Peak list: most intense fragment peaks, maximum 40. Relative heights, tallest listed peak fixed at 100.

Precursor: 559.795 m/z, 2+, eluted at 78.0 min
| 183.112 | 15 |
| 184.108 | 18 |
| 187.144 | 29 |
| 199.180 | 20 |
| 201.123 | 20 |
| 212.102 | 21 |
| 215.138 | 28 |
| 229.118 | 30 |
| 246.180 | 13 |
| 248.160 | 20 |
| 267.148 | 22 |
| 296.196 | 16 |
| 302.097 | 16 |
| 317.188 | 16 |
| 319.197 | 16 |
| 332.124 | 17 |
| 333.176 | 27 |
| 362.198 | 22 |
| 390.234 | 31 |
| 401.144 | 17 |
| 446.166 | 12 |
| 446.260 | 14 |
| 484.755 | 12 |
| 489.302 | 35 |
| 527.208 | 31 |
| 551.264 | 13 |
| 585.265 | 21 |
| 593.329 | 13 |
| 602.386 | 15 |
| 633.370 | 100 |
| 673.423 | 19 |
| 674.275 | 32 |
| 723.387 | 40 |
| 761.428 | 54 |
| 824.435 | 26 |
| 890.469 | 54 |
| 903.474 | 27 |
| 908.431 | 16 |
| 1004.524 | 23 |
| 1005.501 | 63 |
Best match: LDEGAPYVVR - 90%
Modified residues: none
Molecular formula: C50H79N13O16
Theoretical neutral mass: 1117.5768 Da
Explained intensity: 34%
Bonds covered: 4 of 9
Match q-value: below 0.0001
From protein: Glutamate--tRNA ligase (gltX, Q9F724)
Position in protein: 154-163
Matched peaks: a2 = 201.123, b2 = 229.118, internal-DEG = 302.097, y5^2+ = 317.188, y5 = 633.370, y7 = 761.428, y8 = 890.469, y9 = 1005.501

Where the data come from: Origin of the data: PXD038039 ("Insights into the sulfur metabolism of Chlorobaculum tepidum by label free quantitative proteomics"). Source species: Chlorobaculum tepidum TLS. Experimental condition: material: whole cell lysate; time: 40 hours post incubation. Proteins were cut into peptides with trypsin. Fragmentation was done with HCD.